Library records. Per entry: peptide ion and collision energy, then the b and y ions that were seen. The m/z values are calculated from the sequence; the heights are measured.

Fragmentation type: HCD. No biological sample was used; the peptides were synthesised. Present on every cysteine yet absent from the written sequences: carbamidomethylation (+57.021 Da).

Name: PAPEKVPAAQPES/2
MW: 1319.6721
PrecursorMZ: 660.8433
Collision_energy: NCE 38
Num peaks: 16
106.050 1 y1+
169.097 39 b2+
235.092 10 y2+
266.150 2 b3+
332.145 100 y3+
395.193 6 b4+
460.204 1 y4+
495.274 1 b10++
523.287 10 b5+
622.356 16 b6+
699.331 10 y7+
719.409 1 b7+
790.446 1 b8+
861.483 2 b9+
989.541 6 b10+
1152.589 3 y11+

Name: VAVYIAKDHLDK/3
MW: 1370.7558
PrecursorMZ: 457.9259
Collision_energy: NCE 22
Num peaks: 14
147.113 1 y1+
171.113 26 b2+
262.140 1 y2+
270.181 4 b3+
413.725 4 y7++
470.267 11 y8++
512.283 3 y4+
551.798 41 y9++
601.332 100 y10++
613.332 2 b11++
627.310 3 y5+
636.851 92 y11++
826.442 5 y7+
939.526 3 y8+

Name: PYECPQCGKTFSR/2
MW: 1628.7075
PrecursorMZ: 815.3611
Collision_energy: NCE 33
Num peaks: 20
175.119 7 y1+
261.123 32 b2+
262.151 2 y2+
390.166 33 b3+
409.219 5 y3+
510.267 12 y4+
540.766 23 y9++
550.197 18 b4+
620.782 28 y10++
638.362 2 y5+
685.303 12 y11++
695.383 14 y6+
766.835 16 y12++
855.414 16 y7+
983.473 9 y8+
1080.526 100 y9+
1120.455 1 b9+
1240.556 32 y10+
1369.599 20 y11+
1532.662 4 y12+

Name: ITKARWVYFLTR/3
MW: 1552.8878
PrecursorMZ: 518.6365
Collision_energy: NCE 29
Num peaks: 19
175.119 5 y1+
215.139 11 b2+
268.663 1 y4++
276.167 2 y2+
350.195 2 y5++
378.729 1 b6++
389.251 7 y3+
414.271 6 b4+
428.264 4 b7++
509.795 5 b8++
536.319 12 y4+
570.819 3 y8++
583.329 2 b9++
606.338 30 y9++
670.385 94 y10++
699.382 14 y5+
720.909 100 y11++
798.451 1 y6+
855.520 2 b7+